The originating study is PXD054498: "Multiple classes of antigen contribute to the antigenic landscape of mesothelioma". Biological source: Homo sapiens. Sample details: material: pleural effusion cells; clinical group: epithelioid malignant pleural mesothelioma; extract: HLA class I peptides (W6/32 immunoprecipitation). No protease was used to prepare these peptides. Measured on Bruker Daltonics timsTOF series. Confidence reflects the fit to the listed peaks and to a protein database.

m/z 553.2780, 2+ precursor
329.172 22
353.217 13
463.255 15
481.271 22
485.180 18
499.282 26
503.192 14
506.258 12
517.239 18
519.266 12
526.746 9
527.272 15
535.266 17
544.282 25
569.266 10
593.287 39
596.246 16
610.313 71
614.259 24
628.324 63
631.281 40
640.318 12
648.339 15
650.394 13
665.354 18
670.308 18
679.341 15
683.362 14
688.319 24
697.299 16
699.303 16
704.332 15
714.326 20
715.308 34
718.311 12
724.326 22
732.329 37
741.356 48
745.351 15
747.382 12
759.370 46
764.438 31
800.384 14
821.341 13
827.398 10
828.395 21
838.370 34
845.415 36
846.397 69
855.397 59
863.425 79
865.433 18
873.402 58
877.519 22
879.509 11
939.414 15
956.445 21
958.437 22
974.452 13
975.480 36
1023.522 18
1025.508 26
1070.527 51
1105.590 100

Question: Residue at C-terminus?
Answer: Residue: leucine or isoleucine (L/I).

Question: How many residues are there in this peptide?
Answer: Length: 9 residues.

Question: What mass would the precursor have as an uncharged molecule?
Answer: 1104.541 Da [(m/z − 1.00728) × 2].

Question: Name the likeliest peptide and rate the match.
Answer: EIKQEMNTL, 99%

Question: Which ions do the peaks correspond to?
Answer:
b3-H2O+: 353.217
b4-H2O+: 481.271
b4+: 499.282
QEMN internal: 503.192
KQEM internal: 517.239
b5-H2O+: 610.313
b5+: 628.324
y6-NH3+: 718.311
b6-H2O+: 741.356
b6+: 759.370
y7-H2O+: 845.415
y7-NH3+: 846.397
b7-H2O+: 855.397
y7+: 863.425
b7+: 873.402
b8-H2O+: 956.445
b8+: 974.452

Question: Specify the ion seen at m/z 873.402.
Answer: You are looking at b7+ at m/z 873.402, which corresponds to the first 7 residues (EIKQEMN), charge 1+.

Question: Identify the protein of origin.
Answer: Structural maintenance of chromosomes protein 1A (SMC1A, Q14683), residues 998 to 1006.